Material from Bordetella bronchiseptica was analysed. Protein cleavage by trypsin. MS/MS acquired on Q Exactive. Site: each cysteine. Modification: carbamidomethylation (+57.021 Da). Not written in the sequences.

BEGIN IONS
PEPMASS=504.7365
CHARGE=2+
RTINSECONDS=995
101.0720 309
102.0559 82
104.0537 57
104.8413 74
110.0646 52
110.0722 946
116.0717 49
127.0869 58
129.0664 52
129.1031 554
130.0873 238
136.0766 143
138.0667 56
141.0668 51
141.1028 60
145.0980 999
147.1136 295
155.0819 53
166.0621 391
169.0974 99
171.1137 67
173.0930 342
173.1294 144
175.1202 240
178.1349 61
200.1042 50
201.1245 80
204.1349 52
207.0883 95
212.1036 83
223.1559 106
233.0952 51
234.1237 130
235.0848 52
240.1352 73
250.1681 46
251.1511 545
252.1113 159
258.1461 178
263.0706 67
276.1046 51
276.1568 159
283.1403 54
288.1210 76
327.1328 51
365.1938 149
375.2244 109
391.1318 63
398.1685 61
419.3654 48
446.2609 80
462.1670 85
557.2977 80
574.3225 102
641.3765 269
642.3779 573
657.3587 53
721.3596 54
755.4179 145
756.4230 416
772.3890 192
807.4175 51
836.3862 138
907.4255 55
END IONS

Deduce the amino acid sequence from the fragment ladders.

Precursor neutral mass is 1007.458 Da (m/z 504.7365, charge state 2+).

For the y series, read from the C-terminus and start from water plus a proton (19.018):
y1 147.1136: +128.0958 = K
y2 276.1568: +129.0432 = E
y3 375.2244: +99.0676 = V
y4 446.2609: +71.0365 = A
y5 574.3225: +128.0616 = Q
y6 721.3596: +147.0371 = M(+15.99)
y7 836.3862: +115.0266 = D
y8 907.4255: +71.0393 = A
Remaining mass between the last y ion and MH+: 101.04 = T

From a start of one proton (1.007), the b ions read from the N-terminal end:
b2 173.0930: +172.0857 = a gap that could be A + T
b3 288.1210: +115.0280 = D

Answer: the peptide is TADM[Oxidation]QAVEK, with calculated mass 1007.459 Da.

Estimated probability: 99%
Interpreted peaks: imm Q at 101.07 | imm E at 102.06 | imm M at 104.05 | y1-H2O+ at 129.10 | y1-NH3+ at 130.09 | a2+ at 145.10 | y1+ at 147.11 | b2-H2O+ at 155.08 | b2+ at 173.09 | y2-H2O+ at 258.15 | y2+ at 276.16 | b3+ at 288.12 | y3+ at 375.22 | DM[Oxidation]Q internal at 391.13 | y4+ at 446.26 | ADM[Oxidation]Q internal at 462.17 | y5-NH3+ at 557.30 | y5+ at 574.32 | y6-CH4SO+ at 657.36 | y6+ at 721.36 | y7-CH4SO+ at 772.39 | y7+ at 836.39 | y8+ at 907.43